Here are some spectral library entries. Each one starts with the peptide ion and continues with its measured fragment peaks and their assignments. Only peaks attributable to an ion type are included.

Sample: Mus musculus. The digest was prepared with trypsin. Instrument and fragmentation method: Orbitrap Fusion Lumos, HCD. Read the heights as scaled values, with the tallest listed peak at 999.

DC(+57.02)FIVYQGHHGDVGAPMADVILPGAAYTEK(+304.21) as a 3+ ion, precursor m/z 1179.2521
<120.081, 209> [imm. F]
<155.081, 124> [int(PG)]
<201.106, 150> [int(PM-CO)]
<226.119, 225> [int(GAP)]
<229.100, 279> [int(PM)]
<276.065, 557> [b2]
<286.141, 87> [int(ADV)]
<297.156, 250> [int(PGAA)]
<300.137, 134> [int(APM)]
<305.214, 104> [tag ion]
<415.165, 885> [int(PMAD)]
<423.134, 736> [b3]
<451.320, 482> [y1]
<460.223, 66> [int(PGAAY)]
<514.234, 132> [int(PMADV)]
<536.217, 409> [b4]
<570.814, 115> [y8^2]
<580.364, 427> [y2]
<635.287, 168> [b5]
<663.395, 63> [y3-H2O]
<681.411, 597> [y3]
<793.344, 100> [b14^2]
<793.850, 136> [b14^2 M+1]
<798.357, 76> [b6]
<828.868, 213> [b15^2]
<844.473, 361> [y4]
<915.512, 323> [y5]
<942.914, 79> [b17^2]
<1035.946, 175> [b19^2]
<1036.448, 399> [b19^2 M+1]
<1043.573, 145> [y7]
<1120.499, 103> [b9]
<1122.615, 119> [y8-H2O]
<1140.622, 999> [y8]
<1253.705, 177> [y9]
<1656.725, 177> [b15]
<1657.730, 262> [b15 M+1]
Reliability: firm, 99%